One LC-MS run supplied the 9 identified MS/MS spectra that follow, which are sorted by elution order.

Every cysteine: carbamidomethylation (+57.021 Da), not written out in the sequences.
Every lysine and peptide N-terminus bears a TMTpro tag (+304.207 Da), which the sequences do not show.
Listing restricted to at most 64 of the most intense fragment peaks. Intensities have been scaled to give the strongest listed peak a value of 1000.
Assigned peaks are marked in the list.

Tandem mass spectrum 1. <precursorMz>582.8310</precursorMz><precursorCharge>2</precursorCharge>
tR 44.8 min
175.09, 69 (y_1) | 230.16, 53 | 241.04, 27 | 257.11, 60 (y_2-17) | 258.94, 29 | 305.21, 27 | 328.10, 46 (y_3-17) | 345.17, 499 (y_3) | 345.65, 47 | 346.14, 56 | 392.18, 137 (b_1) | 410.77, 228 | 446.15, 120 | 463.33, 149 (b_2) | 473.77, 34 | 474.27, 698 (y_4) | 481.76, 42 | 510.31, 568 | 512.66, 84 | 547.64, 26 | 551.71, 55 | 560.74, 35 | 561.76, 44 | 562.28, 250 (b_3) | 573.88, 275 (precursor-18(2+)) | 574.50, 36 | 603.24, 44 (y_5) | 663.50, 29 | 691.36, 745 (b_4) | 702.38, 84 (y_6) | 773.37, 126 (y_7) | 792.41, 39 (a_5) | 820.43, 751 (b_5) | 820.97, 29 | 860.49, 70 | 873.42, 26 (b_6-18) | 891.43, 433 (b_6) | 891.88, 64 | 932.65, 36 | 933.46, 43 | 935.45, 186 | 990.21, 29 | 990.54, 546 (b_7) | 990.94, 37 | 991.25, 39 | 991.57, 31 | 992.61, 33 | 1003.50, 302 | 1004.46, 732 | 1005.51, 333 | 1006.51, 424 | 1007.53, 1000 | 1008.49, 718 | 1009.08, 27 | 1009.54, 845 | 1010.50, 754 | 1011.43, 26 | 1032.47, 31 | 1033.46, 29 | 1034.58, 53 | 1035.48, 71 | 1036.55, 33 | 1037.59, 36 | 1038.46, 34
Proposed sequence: SAVEEAVR [99%]

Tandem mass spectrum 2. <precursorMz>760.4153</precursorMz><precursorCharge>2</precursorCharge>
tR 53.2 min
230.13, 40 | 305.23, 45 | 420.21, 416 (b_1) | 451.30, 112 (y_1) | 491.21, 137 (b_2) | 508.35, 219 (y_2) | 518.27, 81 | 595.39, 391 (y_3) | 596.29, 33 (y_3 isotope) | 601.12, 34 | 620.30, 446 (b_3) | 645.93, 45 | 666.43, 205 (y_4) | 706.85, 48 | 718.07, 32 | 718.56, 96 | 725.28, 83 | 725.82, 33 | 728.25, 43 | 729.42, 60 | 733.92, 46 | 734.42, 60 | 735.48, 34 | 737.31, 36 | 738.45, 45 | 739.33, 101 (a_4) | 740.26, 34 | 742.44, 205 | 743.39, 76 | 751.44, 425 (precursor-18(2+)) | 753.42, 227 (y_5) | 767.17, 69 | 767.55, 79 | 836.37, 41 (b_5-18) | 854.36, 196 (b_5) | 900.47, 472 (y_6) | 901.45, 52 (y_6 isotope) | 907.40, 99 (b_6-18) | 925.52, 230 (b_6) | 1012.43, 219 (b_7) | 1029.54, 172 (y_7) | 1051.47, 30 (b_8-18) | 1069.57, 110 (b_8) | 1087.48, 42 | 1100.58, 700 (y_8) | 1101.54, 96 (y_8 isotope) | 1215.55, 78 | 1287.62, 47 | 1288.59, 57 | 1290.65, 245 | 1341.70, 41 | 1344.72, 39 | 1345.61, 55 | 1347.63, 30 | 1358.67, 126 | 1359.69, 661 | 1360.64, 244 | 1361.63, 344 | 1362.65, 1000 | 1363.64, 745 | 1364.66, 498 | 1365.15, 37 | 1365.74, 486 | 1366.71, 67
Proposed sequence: DAEFSASGK [99%]

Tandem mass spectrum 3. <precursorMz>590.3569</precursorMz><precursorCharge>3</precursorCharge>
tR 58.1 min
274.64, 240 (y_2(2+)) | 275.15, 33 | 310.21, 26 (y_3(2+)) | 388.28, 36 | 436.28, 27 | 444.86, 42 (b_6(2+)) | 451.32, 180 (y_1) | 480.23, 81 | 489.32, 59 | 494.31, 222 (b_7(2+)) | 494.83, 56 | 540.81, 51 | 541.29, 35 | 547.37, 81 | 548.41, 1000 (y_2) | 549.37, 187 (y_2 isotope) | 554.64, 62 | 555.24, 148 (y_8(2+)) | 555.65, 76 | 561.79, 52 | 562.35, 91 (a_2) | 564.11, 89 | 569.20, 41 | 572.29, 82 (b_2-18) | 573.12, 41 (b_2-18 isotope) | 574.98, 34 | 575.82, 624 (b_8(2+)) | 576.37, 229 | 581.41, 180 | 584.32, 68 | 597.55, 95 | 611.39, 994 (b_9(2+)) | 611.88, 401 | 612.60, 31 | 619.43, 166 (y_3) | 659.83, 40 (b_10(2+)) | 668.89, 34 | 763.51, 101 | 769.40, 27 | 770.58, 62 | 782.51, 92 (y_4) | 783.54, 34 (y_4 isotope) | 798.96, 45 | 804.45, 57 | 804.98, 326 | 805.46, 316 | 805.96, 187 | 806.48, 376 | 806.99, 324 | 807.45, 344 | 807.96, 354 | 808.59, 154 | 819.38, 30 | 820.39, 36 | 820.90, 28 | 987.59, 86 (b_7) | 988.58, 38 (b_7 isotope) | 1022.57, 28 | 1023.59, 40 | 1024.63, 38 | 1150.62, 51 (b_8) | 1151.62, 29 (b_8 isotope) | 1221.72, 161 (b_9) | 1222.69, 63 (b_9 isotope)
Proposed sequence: REALGGVYAPK [99%]

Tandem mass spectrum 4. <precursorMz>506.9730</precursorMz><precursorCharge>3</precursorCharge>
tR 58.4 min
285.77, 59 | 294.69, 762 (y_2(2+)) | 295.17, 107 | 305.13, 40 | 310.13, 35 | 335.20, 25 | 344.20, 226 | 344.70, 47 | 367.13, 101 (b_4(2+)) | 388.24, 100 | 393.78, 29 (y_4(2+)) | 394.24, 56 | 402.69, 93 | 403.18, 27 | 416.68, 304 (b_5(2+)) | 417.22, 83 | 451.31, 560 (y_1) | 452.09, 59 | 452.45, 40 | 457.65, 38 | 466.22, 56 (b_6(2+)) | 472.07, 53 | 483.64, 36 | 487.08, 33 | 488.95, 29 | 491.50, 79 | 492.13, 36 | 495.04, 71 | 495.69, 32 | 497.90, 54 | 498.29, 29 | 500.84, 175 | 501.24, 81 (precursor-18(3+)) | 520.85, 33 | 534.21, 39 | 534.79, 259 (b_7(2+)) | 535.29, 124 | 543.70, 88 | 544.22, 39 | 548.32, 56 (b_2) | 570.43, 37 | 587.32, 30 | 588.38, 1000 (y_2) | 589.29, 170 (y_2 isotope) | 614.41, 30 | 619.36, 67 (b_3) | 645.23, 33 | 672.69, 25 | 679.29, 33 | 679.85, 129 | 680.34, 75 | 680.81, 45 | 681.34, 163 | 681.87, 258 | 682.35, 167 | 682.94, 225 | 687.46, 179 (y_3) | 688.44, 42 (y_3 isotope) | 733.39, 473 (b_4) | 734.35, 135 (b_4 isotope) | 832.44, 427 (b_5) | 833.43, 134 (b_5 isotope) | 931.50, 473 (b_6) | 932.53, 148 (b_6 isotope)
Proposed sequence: WGANVVHK [99%]

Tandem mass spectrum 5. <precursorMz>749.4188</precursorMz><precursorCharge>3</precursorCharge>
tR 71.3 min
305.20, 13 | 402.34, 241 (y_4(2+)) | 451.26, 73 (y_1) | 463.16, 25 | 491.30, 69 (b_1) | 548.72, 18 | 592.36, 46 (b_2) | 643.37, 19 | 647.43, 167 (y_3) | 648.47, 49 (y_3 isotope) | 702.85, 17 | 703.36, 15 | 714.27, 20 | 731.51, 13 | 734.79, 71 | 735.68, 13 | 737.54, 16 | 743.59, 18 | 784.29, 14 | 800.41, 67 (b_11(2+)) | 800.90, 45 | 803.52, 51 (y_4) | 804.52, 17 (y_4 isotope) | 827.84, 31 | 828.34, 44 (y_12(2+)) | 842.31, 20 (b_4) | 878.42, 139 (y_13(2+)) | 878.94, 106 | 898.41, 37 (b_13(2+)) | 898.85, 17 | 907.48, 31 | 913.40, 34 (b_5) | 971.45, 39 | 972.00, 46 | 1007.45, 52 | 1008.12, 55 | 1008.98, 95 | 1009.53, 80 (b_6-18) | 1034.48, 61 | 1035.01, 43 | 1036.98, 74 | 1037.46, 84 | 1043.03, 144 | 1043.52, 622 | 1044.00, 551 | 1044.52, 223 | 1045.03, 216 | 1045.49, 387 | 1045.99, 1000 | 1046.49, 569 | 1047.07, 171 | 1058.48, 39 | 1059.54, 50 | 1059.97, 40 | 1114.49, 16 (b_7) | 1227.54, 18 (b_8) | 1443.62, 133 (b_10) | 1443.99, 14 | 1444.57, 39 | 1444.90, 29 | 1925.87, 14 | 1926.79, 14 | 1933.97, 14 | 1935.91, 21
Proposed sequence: WTSYANSLTDRPVK [90%]

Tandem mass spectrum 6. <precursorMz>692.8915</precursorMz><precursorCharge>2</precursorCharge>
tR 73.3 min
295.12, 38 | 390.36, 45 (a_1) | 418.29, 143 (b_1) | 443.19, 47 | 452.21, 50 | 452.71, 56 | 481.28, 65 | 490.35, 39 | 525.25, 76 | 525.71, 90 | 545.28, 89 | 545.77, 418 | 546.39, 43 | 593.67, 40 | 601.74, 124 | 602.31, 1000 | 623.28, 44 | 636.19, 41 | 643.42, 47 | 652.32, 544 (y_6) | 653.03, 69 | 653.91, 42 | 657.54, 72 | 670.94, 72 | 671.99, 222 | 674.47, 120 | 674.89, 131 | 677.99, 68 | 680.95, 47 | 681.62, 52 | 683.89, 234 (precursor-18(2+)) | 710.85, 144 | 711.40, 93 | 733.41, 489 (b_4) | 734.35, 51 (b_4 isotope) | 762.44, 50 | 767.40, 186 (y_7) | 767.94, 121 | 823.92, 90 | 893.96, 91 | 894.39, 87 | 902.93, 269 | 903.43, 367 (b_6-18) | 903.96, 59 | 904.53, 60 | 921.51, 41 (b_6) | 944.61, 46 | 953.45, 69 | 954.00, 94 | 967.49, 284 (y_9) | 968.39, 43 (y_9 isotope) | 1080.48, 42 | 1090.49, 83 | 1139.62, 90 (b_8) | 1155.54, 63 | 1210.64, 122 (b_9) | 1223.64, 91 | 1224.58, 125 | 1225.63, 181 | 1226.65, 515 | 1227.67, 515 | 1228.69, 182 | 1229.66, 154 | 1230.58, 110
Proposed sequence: LSLDSTFAAR [99%]

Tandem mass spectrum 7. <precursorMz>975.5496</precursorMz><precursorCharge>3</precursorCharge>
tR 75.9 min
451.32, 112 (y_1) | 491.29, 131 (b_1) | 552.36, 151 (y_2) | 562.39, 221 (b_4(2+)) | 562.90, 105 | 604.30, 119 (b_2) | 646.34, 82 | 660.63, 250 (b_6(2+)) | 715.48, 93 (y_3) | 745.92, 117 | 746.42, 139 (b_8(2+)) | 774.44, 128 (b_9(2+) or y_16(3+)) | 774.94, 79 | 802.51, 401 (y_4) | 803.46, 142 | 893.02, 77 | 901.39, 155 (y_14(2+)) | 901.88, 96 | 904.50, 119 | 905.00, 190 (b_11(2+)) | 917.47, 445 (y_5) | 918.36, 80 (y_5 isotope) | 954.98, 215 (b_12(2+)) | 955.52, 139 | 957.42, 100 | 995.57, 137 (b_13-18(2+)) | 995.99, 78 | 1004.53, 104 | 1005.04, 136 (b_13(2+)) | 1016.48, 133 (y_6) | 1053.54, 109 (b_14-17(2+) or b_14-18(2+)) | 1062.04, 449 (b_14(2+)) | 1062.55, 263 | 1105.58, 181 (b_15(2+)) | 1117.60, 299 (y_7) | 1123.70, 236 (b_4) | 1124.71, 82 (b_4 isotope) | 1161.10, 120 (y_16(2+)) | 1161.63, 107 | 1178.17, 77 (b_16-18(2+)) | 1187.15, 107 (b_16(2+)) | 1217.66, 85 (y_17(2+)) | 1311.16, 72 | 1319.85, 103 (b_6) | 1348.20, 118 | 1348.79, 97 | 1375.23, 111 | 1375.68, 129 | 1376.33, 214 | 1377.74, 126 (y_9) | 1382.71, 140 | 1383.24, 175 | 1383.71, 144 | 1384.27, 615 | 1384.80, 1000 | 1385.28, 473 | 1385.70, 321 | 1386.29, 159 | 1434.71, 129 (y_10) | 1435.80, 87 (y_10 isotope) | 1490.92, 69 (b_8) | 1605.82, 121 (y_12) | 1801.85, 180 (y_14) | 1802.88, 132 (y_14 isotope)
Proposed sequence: WLSKPVGNGPYTVDSYTK [99%]

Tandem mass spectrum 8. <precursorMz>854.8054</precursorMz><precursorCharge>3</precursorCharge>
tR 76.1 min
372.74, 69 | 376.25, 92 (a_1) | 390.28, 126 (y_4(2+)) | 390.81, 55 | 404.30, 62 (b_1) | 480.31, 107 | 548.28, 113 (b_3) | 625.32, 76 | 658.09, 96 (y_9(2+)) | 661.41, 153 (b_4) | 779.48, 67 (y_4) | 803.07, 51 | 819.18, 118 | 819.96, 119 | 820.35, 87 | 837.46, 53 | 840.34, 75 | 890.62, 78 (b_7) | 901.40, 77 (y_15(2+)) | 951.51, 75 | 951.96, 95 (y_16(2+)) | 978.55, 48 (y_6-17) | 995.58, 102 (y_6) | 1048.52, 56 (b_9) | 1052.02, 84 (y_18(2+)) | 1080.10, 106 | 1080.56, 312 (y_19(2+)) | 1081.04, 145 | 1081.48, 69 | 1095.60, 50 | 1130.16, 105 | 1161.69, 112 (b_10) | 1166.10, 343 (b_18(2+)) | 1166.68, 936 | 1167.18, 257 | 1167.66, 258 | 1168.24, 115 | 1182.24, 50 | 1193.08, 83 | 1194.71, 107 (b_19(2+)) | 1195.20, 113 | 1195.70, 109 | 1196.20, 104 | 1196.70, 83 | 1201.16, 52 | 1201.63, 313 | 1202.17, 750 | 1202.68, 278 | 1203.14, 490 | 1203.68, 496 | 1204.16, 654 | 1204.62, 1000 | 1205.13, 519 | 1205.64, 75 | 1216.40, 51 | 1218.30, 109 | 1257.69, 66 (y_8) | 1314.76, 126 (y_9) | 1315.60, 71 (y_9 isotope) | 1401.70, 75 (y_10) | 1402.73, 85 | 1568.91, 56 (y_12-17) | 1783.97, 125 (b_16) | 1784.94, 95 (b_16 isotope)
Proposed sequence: VGSLTGASALSGYVTDKDGR [99%]

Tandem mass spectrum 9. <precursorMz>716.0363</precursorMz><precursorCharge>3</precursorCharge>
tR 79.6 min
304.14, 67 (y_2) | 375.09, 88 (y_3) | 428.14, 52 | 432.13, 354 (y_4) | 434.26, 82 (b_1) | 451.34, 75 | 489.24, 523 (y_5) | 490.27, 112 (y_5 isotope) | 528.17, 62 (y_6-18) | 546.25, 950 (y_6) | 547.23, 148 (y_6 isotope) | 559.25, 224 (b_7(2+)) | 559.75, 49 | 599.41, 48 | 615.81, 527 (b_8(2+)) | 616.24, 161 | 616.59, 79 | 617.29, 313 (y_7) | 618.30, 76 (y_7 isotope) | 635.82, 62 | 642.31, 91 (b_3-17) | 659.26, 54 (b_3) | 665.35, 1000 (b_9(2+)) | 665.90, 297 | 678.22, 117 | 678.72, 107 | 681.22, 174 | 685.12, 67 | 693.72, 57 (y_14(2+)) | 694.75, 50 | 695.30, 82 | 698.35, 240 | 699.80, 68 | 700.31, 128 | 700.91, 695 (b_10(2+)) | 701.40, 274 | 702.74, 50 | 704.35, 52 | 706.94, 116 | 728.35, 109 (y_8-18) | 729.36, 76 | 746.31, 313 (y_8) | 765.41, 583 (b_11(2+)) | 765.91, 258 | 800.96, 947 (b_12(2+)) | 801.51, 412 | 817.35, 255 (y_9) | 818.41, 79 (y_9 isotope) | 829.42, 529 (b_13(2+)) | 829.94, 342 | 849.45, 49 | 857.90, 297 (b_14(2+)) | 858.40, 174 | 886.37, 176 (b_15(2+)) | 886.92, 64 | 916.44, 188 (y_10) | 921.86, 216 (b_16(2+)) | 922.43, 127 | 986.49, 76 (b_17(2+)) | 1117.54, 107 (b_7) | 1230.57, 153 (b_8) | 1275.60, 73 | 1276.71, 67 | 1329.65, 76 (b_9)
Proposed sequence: EPQTLDEIVAEAGGGAER [99%]

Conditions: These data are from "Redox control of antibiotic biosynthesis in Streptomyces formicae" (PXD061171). The sample was sourced from Streptomyces formicae. Recorded for this sample: material: whole-cell biomass; medium: SFM agar; time: 5 days growth. The digest was prepared with trypsin. Acquisition: CID on Orbitrap Eclipse. Fragment tolerance: 0.5 m/z.